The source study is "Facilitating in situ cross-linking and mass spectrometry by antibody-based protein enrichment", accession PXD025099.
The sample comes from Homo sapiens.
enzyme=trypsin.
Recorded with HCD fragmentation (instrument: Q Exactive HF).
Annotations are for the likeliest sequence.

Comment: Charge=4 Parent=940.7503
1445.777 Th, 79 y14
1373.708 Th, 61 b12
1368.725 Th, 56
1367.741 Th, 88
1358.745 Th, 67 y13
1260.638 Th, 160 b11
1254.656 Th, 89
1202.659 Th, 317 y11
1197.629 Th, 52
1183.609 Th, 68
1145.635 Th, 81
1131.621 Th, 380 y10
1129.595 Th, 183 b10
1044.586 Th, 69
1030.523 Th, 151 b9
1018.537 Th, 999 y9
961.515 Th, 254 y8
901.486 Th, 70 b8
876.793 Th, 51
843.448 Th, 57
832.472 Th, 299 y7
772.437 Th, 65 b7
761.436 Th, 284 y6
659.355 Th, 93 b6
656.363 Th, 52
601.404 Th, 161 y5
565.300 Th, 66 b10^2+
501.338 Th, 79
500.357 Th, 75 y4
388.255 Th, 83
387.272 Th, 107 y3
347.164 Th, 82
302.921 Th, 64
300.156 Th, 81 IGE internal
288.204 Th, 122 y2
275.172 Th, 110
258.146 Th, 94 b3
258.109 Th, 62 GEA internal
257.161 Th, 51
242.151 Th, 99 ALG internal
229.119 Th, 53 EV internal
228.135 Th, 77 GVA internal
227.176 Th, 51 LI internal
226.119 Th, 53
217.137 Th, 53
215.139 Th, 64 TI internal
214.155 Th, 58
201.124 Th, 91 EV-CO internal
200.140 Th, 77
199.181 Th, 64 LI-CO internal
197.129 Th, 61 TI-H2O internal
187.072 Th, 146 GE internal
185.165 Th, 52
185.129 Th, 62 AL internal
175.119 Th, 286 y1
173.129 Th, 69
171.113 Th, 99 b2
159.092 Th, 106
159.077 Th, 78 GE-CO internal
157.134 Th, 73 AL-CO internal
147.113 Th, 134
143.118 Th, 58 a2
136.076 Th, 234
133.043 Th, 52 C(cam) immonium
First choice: LGSC(cam)KLIEEVMIGEDKLIHFSGVALGEAC(cam)TIVLR via the M+2 peak (confidence 0.99)
Mods: carbamidomethylation on C4 and carbamidomethylation on C29
Elemental formula: C165H277N43O50S3
Monoisotopic mass: 3756.9617 Da
Intensity explained: 74%
Bonds covered: 22 of 33
Protein match: T-complex protein 1 subunit beta (CCT2, P78371)
Protein positions: 343-376
Protein's organism: Homo sapiens
Neutral mass: 3758.972 Da (M+2 peak)
Residues the ladder does not order: L1-G2, C4-L6, G13-F20, G22-V23